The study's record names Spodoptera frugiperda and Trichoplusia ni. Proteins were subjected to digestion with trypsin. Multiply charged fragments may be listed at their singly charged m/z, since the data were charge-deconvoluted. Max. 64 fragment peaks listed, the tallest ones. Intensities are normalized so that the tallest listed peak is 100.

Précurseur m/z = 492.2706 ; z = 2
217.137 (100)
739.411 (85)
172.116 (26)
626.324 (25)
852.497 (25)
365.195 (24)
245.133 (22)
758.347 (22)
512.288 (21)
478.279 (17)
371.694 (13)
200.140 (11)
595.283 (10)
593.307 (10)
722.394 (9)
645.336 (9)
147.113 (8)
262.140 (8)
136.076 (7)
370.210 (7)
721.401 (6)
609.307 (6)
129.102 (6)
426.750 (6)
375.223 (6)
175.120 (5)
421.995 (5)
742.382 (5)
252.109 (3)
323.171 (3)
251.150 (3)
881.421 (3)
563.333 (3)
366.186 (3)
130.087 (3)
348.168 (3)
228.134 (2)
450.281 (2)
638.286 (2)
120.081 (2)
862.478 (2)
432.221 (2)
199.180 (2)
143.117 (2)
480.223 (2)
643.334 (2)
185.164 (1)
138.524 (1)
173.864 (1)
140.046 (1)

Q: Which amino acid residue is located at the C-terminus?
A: Lysine, K.

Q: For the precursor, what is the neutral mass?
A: Neutral mass: 982.527 Da; formula: (m/z − 1.00728) × 2.

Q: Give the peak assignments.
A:
y1 147.113
y2 262.140
y3 375.223
y4 512.288
y5 626.324
y6 739.411
y6^2+ 370.210
y7 852.497
y7^2+ 426.750
b2 245.133
b5 609.307
b6 722.394
y1-H2O 129.102
y1-NH3 130.087
y6-H2O 721.401
a2 217.137
internal IN-CO 200.140
internal IN 228.134
internal HI 251.150
internal NH 252.109
internal INH 365.195
internal IINH 478.279
internal NHID 480.223

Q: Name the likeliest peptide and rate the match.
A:
#1 MIINHIDK, very high

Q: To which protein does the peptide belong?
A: T-complex protein 1 subunit theta (LOC118276309, A0A2H1VHH7, Spodoptera frugiperda), residues 55 to 62; number of other genes with the same peptide: 1.

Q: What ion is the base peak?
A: m/z 217.137: a2, the first 2 residues (MI), charge 1+, minus CO.